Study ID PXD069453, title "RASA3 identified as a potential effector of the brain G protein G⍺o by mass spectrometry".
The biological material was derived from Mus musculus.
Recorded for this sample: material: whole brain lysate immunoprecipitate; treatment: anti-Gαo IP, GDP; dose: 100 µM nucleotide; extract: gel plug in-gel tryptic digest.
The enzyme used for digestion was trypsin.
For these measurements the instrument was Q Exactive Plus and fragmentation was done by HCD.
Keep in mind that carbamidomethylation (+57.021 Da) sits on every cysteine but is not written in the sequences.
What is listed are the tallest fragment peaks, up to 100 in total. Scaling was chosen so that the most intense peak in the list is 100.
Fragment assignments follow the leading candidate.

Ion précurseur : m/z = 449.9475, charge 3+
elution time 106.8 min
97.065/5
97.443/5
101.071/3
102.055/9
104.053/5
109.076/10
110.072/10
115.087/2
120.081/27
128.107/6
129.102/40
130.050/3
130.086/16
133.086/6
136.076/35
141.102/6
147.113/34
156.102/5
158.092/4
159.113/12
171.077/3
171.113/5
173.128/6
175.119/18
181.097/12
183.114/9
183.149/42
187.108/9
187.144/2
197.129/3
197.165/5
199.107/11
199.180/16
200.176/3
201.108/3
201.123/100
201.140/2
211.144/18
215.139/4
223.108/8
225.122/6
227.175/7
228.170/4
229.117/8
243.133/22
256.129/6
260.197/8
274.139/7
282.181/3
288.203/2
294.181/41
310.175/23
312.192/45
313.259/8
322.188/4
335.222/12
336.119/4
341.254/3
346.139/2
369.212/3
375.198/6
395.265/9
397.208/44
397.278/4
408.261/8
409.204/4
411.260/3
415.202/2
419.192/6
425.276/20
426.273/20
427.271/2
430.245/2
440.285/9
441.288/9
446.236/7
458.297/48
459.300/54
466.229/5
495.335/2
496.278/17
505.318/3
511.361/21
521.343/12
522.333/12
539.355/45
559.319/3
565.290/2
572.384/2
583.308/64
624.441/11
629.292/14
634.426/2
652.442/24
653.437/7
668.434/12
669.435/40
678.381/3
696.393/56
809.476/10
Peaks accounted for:
- y1-18, 129.102
- y1-17, 130.086
- imm(Y), 136.076
- y1, 147.113
- y3^2+, 199.107
- a2, 200.176
- b2-17, 211.144
- b2, 228.170
- int SVS-18, 256.129
- int SVS, 274.139
- int PTI-18, 294.181
- y2, 310.175
- int PTI, 312.192
- y3, 397.208
- b4-18, 408.261
- int VPTI, 411.260
- int PTII, 425.276
- b4, 426.273
- y4, 496.278
- a5, 511.361
- b5-18, 521.343
- b5-17, 522.333
- b5, 539.355
- y5, 583.308
- a6, 624.441
- b6-18, 634.426
- b6, 652.442
- y6-18, 678.381
- y6, 696.393
- y7, 809.476
Sequence: KVPTIILSVSYK (secure, 99%)
Calculated monoisotopic mass: 1346.8173 Da
Mass error: +2.5 ppm
Share of listed intensity explained: 48%
Backbone bonds with an ion: 9 of 11
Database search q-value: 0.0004
Source protein: Ankyrin repeat and sterile alpha motif domain-containing protein 1B (Anks1b, Q8BIZ1)
Protein positions: 1100-1111
Organism: Mus musculus
Observed mass: 1346.821 Da
Stretches of unproven order: K1-V2, P3-T4